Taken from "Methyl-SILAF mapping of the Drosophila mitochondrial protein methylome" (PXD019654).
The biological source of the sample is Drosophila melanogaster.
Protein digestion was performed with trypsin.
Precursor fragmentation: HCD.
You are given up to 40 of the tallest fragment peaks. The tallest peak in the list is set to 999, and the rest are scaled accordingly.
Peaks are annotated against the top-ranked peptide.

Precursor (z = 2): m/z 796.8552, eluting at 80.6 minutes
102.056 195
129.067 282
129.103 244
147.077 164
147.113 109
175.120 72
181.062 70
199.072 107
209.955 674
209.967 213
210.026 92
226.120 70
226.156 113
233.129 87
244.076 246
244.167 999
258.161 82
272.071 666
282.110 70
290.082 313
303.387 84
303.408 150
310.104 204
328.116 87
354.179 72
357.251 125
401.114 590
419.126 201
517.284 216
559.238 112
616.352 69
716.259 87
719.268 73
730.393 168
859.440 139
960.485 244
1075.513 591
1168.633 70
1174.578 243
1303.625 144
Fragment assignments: 244.167 y2, 272.071 b2-H2O, 1075.513 y9, 401.114 b3-H2O, 290.082 b2, 129.103 y1-H2O, 960.485 y8, 1174.578 y10, 517.284 y4, 419.126 b3, 102.056 a1, 730.393 y6, 1303.625 y11, 859.440 y7, 357.251 y3, 226.156 y2-H2O, 147.113 y1, 716.259 b6-H2O, 616.352 y5
Possible identities:
1. EC[Carbamidomethyl]EVDTENVC[Carbamidomethyl]IPK (0.99)
Modified residues: carbamidomethylation on C2 and carbamidomethylation on C10; Molecular formula: C64H105N17O26S2; Calculated monoisotopic mass: 1591.6858 Da; Precursor mass error: +6.3 ppm; Intensity explained: 64%; Bonds covered: 11 of 12; Neutral mass: 1591.696 Da; Order not shown by the fragments: E1-C2